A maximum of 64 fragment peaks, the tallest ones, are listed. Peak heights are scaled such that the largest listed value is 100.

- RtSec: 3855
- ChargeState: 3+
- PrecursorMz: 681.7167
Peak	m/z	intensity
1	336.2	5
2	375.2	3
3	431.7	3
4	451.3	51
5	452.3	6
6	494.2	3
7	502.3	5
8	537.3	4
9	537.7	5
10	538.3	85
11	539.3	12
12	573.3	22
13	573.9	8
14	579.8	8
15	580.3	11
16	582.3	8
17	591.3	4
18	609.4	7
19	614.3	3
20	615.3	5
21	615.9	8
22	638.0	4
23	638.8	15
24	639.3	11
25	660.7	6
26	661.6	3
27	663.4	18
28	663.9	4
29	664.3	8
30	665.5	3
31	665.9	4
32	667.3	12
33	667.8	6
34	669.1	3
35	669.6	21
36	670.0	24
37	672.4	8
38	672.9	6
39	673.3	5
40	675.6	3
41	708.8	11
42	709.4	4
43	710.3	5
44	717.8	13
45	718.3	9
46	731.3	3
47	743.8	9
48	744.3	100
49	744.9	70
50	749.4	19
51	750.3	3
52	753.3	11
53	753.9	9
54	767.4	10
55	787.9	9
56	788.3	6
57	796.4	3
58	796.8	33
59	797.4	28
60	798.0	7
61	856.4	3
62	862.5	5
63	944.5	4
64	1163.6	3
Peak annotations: [(451.3, "y1"), (452.3, "y1 isotope"), (538.3, "y2"), (539.3, "y2 isotope"), (573.3, "b9-H2O++"), (582.3, "b9++"), (591.3, "y3-H2O"), (609.4, "y3"), (638.8, "b10++"), (663.4, "b3"), (667.3, "b11++"), (708.8, "b12-H2O++"), (710.3, "y4"), (717.8, "b12++"), (744.3, "b13-H2O++"), (749.4, "y5-H2O"), (750.3, "y5-H2O isotope"), (753.3, "b13++"), (767.4, "y5"), (787.9, "b14-H2O++"), (796.8, "b14++"), (862.5, "y6-H2O"), (1163.6, "b9")]
Peptide matches:
#1 [TMTpro]-VC[Carbamidomethyl]VPSSASALGTASK[TMTpro]: 99%
PTMs: a TMTpro tag on the N-terminus, carbamidomethylation on C2 and a TMTpro tag on K15
Chemical formula: C75[13C]14H153N19[15N]4O28S
Monoisotopic mass: 2042.1327 Da
Error: -2.2 ppm
Explained intensity: 57%
Bonds covered: 7 of 14
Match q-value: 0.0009
Order not shown by the fragments: V1-V3, P4-A9

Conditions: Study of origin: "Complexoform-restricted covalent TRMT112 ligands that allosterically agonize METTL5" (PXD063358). Sample source (organism): Homo sapiens. Experimental condition: strain: Ramos; material: cells; extract: streptavidin enrichment of probe-labelled proteins (protein-directed ABPP); method: TMT multiplex, MS3, Orbitrap; multiplexed conditions: DMSO or competitors FWG-1A, FWG-1B, FWG-2A, FWG-2B (50 µM, 3 h) followed by alkyne probes FWG-3A, FWG-3B, FWG-4A, FWG-4B (10 µM, 1 h); fraction: 09. Proteolysis was carried out with trypsin. Fragmentation mode: CID. Fragment m/z values are accurate only to about 0.5.